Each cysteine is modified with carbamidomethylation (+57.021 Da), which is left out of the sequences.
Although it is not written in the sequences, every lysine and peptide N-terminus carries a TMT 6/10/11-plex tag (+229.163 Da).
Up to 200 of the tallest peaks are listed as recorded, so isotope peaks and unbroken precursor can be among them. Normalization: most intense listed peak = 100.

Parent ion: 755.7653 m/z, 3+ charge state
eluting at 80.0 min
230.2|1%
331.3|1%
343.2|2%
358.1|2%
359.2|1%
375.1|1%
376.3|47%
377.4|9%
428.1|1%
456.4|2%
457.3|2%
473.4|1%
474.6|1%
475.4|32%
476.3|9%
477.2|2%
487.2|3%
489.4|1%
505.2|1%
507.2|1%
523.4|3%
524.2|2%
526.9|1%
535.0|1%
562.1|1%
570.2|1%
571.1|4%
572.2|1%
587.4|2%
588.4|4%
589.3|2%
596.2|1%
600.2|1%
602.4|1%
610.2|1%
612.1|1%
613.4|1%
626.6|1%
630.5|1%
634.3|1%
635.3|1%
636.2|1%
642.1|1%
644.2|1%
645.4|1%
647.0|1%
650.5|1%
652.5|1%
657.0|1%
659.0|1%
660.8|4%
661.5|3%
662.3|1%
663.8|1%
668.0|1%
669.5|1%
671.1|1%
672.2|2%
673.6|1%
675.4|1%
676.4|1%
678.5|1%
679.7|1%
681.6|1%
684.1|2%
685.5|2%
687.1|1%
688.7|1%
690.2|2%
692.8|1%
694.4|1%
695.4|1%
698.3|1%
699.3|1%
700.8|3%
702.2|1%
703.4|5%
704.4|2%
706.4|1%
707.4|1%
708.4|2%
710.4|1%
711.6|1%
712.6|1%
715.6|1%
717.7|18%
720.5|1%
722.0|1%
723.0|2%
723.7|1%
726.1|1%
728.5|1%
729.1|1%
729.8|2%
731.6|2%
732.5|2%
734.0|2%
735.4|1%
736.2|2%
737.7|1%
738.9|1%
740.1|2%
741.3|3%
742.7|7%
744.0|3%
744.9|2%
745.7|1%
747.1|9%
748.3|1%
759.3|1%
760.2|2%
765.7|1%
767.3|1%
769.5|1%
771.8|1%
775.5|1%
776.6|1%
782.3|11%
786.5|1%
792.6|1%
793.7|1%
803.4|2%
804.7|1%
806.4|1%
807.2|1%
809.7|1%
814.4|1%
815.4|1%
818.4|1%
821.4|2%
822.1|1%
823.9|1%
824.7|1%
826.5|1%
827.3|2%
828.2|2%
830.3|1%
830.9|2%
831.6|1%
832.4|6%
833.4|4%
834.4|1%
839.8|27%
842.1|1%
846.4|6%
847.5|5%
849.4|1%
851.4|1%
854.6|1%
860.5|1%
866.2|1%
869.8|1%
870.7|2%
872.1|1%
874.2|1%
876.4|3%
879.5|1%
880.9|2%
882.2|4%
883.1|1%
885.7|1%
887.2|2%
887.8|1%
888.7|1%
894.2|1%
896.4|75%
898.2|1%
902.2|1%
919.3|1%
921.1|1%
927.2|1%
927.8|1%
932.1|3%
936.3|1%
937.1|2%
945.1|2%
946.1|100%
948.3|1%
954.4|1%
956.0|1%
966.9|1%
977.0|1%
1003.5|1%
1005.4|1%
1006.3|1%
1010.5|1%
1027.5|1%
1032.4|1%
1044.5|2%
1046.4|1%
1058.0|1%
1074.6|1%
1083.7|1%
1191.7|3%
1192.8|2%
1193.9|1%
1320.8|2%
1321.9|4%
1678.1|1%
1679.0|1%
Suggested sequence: LLDTSSPTFELEDLVK
Reliability: 0.90
Also possible: n/a
PTMs: only the fixed ones
Elemental formula: C97[13C]8H171N19[15N]2O33
Error: +8.1 ppm
Share of listed intensity explained: 45%
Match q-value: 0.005
Observed mass: 2264.274 Da
Stretches of unproven order: L1-L2, D3-S6, P7-F9
What each peak is: 376.3 (y1); 377.4 (y1 13C); 456.4 (b2); 475.4 (y2); 476.3 (y2 13C); 588.4 (y3); 589.3 (y3 13C); 660.8 (b10 2+); 703.4 (y4); 704.4 (y4 13C); 717.7 (b11 2+); 741.3 (b5-H2O); 782.3 (b12 2+); 832.4 (y5); 833.4 (y5 13C); 839.8 (b13 2+); 846.4 (b6); 896.4 (b14 2+); 1191.7 (b9); 1192.8 (b9 13C); 1320.8 (b10)

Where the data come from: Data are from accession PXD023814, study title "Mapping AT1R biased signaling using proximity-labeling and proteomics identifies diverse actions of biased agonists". Organism of origin: Homo sapiens. Digestion was done with trypsin. Dissociation method: CID. Fragment tolerance: 0.5 m/z.